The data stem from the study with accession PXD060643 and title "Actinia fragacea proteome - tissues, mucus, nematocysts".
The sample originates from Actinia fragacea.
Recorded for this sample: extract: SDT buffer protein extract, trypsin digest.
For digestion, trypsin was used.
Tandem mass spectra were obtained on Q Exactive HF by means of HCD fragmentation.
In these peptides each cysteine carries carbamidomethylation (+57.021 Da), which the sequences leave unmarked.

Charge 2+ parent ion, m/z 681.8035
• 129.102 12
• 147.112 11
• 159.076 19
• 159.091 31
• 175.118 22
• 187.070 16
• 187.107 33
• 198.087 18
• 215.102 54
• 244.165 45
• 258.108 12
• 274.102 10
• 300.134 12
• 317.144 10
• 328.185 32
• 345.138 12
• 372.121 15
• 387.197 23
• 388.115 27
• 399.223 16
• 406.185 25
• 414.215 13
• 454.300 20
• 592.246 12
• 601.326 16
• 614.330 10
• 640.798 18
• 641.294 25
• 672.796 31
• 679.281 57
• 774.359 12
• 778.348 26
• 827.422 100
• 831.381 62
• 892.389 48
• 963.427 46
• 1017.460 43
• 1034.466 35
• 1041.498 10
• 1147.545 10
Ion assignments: y1 175.118; y3 387.197; y5 601.326; y7 827.422; y7++ 414.215; b2 258.108; y9-CH4SO 1041.498; b3-NH3 372.121; precursor-H2O++ 672.796
Plausible peptides: {"QEMM[Oxidation]PETLPDR": "favoured", "QEM[Oxidation]MPETLPDR": "outside chance"}
Localization is not certain.